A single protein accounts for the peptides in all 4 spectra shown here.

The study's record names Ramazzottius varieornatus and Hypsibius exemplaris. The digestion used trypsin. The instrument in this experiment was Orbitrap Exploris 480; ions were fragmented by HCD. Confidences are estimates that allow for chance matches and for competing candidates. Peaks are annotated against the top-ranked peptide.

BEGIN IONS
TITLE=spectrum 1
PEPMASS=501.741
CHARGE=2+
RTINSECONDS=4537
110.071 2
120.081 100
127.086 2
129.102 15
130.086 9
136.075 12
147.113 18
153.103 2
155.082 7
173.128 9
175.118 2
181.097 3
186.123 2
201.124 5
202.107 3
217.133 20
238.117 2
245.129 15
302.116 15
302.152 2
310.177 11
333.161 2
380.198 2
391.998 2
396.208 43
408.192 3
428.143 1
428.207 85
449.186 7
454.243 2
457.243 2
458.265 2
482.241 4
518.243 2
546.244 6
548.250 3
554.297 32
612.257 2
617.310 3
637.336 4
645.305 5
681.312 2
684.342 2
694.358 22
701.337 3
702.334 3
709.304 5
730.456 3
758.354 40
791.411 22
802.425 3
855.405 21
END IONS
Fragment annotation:
y1+ 147.113
y2+ 310.177
y3+ 457.243
y4+ 554.297
y5+ 701.337
y6+ 758.354
y7+ 855.405
y7++ 428.207
b2+ 245.129
b3+ 302.152
b4+ 449.186
b5+ 546.244
y1-H2O+ 129.102
y1-NH3+ 130.086
y5-CH4SO+ 637.336
y6-CH4SO+ 694.358
y7-CH4SO+ 791.411
y7-CH4SO++ 396.208
b5-CH4SO+ 482.241
a2+ 217.133
a5+ 518.243
int. PG-CO 127.086
int. PG 155.082
int. PGM[+15.9949] 302.116
int. PFY 408.192
int. PGM[+15.9949]PFY 709.304
immonium F 120.081
immonium Y 136.075
Sequence: FPGM[+15.9949]PFYK
Match confidence: high, 99%
Close rivals: none found

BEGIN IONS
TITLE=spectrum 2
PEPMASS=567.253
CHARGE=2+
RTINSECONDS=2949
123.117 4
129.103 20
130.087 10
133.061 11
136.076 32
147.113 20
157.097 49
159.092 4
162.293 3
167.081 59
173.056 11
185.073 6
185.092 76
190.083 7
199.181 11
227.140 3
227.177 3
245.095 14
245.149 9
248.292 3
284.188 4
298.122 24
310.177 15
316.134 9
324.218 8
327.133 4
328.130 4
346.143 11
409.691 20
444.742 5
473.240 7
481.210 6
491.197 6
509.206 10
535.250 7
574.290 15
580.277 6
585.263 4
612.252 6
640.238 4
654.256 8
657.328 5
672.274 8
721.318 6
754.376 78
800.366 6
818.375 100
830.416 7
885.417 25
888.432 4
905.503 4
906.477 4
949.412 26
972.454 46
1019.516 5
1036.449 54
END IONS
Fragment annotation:
y1+ 147.113
y2+ 310.177
y3+ 473.240
y4+ 574.290
y5+ 721.318
y6+ 818.375
y6++ 409.691
y7+ 949.412
y8+ 1036.449
b2+ 185.092
b3+ 316.134
y1-H2O+ 129.103
y1-NH3+ 130.087
y5-CH4SO+ 657.328
y6-CH4SO+ 754.376
y6-H2O+ 800.366
y7-CH4SO+ 885.417
y8-CH4SO+ 972.454
b2-H2O+ 167.081
b3-H2O+ 298.122
a2+ 157.097
int. PM[+15.9949] 245.095
int. YY 327.133
int. PM[+15.9949]T-H2O 328.130
int. PM[+15.9949]T 346.143
int. PM[+15.9949]TY 509.206
int. PM[+15.9949]TYY 672.274
immonium Y 136.076
Sequence: PSMPM[+15.9949]TYYK
Match confidence: high, 99%
Close rivals: none found

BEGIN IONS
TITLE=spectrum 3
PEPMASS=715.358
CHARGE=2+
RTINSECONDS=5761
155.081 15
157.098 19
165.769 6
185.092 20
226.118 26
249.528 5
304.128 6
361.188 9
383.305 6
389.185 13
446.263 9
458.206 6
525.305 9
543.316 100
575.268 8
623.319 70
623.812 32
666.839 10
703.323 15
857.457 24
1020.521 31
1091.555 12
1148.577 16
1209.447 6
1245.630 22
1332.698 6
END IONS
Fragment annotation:
y4+ 446.263
y5+ 543.316
y7+ 857.457
y8+ 1020.521
y9+ 1091.555
y10+ 1148.577
y11+ 1245.630
y11++ 623.319
y12++ 666.839
b2+ 185.092
y5-H2O+ 525.305
a2+ 157.098
int. PG 155.081
int. QP 226.118
int. PGAY 389.185
int. PGAYWQ 703.323
Sequence: PSPGAYWQPPTTK
Match confidence: high, 99%
Close rivals: none found

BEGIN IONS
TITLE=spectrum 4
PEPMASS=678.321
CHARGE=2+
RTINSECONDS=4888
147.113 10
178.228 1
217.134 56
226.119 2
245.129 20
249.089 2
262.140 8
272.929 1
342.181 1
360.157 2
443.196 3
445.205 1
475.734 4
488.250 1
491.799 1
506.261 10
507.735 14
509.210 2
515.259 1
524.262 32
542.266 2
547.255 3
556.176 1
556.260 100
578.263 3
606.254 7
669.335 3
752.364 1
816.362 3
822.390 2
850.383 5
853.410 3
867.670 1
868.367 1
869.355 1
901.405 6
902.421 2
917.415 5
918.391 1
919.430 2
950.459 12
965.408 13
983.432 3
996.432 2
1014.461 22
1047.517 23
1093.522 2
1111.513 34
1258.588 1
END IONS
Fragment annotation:
y1+ 147.113
y2+ 262.140
y4+ 506.261
y6+ 816.362
y7+ 917.415
y8+ 1014.461
y8++ 507.735
y9+ 1111.513
y9++ 556.260
y10+ 1258.588
b2+ 245.129
b3+ 342.181
b7+ 850.383
y4-H2O+ 488.250
y6-CH4SO+ 752.364
y7-CH4SO+ 853.410
y8-CH4SO+ 950.459
y8-CH4SO++ 475.734
y9-CH4SO+ 1047.517
y9-CH4SO++ 524.262
y9-H2O++ 547.255
a2+ 217.134
a7+ 822.390
int. TM[+15.9949] 249.089
int. PFD 360.157
int. PPTM[+15.9949] 443.196
int. PTM[+15.9949]Y 509.210
Sequence: PFPPTM[+15.9949]YPFDK
Match confidence: high, 99%
Close rivals: none found

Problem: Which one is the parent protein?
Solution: Uncharacterized protein (RvY_14811-1, A0A1D1VWA5, Ramazzottius varieornatus).

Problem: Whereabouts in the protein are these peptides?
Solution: PSPGAYWQPPTTK (63-75), PSMPMTYYK (158-166), FPGMPFYK (197-204), PFPPTMYPFDK (269-279).

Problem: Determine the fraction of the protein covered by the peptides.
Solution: Residues covered: 41; residues in the protein: 351; coverage: 12%.